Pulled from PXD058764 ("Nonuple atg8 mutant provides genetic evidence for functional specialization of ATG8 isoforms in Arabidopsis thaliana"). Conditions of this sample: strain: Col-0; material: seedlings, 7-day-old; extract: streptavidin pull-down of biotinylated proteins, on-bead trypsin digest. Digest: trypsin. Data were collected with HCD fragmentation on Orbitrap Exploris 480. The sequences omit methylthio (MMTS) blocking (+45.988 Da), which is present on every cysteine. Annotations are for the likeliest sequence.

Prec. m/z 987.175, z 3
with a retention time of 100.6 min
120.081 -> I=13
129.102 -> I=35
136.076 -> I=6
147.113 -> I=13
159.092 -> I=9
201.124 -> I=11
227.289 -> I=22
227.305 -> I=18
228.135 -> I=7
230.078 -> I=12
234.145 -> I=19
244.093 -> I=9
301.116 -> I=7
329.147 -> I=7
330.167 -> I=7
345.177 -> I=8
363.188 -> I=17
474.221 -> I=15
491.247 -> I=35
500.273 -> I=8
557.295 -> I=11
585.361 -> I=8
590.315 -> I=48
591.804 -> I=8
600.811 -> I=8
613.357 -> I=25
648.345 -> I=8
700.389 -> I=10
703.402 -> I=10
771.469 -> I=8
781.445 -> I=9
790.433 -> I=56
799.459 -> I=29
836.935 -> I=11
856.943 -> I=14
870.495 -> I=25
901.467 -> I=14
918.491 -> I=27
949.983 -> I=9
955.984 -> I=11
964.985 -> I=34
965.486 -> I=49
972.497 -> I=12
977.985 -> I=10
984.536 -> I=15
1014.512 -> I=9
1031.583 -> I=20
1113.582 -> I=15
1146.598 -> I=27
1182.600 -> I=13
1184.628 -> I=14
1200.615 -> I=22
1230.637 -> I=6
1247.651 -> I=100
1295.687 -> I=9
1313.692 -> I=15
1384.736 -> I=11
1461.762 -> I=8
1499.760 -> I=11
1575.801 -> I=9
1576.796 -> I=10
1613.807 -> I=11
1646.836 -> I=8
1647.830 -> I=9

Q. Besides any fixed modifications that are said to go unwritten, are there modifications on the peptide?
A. Nope.

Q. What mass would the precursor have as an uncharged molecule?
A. 2958.503 Da, where the mass equals 3 times (m/z − 1.00728).

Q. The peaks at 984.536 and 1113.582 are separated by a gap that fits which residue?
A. A residue mass of 129.043, that of glutamate (E), matches the observed gap of 129.046.

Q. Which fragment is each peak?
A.
y1 147.113
y2 234.145
y3 363.188
y4 491.247
y5 590.315
y6 703.402
y7 790.433
y8 918.491
y9 1031.583
y10 1146.598
y11 1247.651
y14 1575.801
y15 1646.836
y23^2 1230.637
b4 500.273
b5 613.357
b6 700.389
b7 799.459
b8 870.495
b9 984.536
b10 1113.582
b10^2 557.295
b11 1200.615
b11^2 600.811
b12 1313.692
b13 1384.736
b14 1499.760
b15 1613.807
b16^2 856.943
b18^2 964.985
y1-H2O 129.102
y3-H2O 345.177
y4-NH3 474.221
y8-NH3 901.467
b7-H2O 781.445
b11-H2O 1182.600
b11-H2O^2 591.804
b12-H2O 1295.687
b12-H2O^2 648.345
a5 585.361
a7 771.469
LS internal 201.124
VQ internal 228.135
DN internal 230.078
NE internal 244.093
ADN internal 301.116
DNV internal 329.147
ELS internal 330.167
b18^2 isotope 965.486
y14 isotope 1576.796
y15 isotope 1647.830

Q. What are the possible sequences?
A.
- KIEELSVANESLADNVTDLQSIVQESK	firm, 99%

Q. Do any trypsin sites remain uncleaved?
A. 1 (after K1).

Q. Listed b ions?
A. b4, b5, b6, b7, b8, b9, b10, b11, b12, b13, b14, b15, b16 and b18.